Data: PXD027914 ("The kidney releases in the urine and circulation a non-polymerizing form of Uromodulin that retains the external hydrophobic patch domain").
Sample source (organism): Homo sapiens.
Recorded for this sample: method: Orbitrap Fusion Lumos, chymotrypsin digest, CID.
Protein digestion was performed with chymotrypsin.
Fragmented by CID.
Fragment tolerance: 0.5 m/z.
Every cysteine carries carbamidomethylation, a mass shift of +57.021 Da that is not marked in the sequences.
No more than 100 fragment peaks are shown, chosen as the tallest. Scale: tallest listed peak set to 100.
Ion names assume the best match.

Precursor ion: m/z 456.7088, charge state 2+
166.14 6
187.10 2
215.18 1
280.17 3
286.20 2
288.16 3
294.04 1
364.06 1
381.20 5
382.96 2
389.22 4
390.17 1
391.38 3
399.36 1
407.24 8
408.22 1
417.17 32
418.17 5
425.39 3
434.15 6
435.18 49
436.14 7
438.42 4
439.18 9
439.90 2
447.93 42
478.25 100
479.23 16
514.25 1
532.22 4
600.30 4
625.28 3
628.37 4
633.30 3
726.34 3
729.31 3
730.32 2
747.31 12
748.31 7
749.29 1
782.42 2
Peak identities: {"166.14": "y1", "280.17": "y2", "381.20": "y3", "478.25": "y4", "625.28": "y5", "726.34": "y6", "187.10": "b2", "288.16": "b3", "435.18": "b4", "532.22": "b5", "633.30": "b6", "747.31": "b7", "417.17": "b4-H2O", "514.25": "b5-H2O", "729.31": "b7-H2O", "407.24": "a4", "447.93": "precursor-H2O²⁺", "418.17": "b4-H2O iso1", "436.14": "b4 iso1", "479.23": "y4 iso1", "748.31": "b7 iso1"}
Putative IDs: {"ADTFPTNF": "high"}
Molecular formula: C42H57N9O14
Monoisotopic mass: 911.4025 Da
Precursor error: +0.6 ppm
Explained intensity: 85%
Bonds covered: 6 of 7
Source protein: Plasma serine protease inhibitor (SERPINA5, P05154)
Protein positions: 155-162
Taxon: Homo sapiens
Precursor neutral mass: 911.403 Da